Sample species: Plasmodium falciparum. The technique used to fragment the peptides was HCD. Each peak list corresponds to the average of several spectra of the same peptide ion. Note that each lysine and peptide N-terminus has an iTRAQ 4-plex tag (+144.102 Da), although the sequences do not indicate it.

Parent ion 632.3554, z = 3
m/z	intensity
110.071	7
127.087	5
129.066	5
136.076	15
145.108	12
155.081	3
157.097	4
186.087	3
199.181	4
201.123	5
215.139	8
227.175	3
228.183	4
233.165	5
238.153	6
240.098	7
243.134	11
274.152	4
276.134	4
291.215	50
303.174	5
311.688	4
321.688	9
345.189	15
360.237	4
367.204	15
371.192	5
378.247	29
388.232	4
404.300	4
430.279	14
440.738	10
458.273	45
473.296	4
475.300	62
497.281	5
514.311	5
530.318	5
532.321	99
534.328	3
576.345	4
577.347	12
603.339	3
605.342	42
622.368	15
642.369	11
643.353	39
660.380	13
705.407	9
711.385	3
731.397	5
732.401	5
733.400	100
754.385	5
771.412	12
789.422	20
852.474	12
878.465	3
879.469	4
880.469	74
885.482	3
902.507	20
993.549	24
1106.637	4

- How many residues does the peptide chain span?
  It contains 14 residues.

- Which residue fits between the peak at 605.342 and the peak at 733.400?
  Spacing 128.058 -> glutamine (Q), residue mass 128.059.

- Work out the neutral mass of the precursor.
  1894.044 Da [(m/z − 1.00728) × 3].

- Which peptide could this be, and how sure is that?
  EALFQFILEQGPSK - 0.99

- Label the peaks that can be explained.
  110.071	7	?
127.087	5	internal-GP-CO
129.066	5	?
136.076	15	?
145.108	12	tag ion
155.081	3	internal-GP
157.097	4	?
186.087	3	internal-QG
199.181	4	internal-IL-CO
201.123	5	?
215.139	8	internal-LE-CO
227.175	3	internal-IL
228.183	4	?
233.165	5	?
238.153	6	y3++
240.098	7	?
243.134	11	internal-LE
274.152	4	b1+
276.134	4	internal-FQ
291.215	50	y1+
303.174	5	?
311.688	4	?
321.688	9	y5-H2O++
345.189	15	b2+
360.237	4	y2-H2O+
367.204	15	?
371.192	5	internal-LEQ
378.247	29	y2+
388.232	4	?
404.300	4	?
430.279	14	a3+
440.738	10	?
458.273	45	b3+
473.296	4	?
475.300	62	y3+
497.281	5	?
514.311	5	y4-H2O+
530.318	5	?
532.321	99	y4+
534.328	3	?
576.345	4	?
577.347	12	a4+
603.339	3	?
605.342	42	b4+
622.368	15	?
642.369	11	y5-H2O+
643.353	39	y5-NH3+
660.380	13	y5+
705.407	9	a5+
711.385	3	?
731.397	5	?
732.401	5	?
733.400	100	b5+
754.385	5	?
771.412	12	y6-H2O+
789.422	20	y6+
852.474	12	a6+
878.465	3	?
879.469	4	?
880.469	74	b6+
885.482	3	y7-NH3+
902.507	20	y7+
993.549	24	b7+
1106.637	4	b8+

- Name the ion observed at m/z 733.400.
  Identity of m/z 733.400: b5+ - the first 5 residues (EALFQ), charge 1+.

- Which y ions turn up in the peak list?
  y1, y2, y3, y4, y5, y6 and y7.

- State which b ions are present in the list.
  b1, b2, b3, b4, b5, b6, b7 and b8.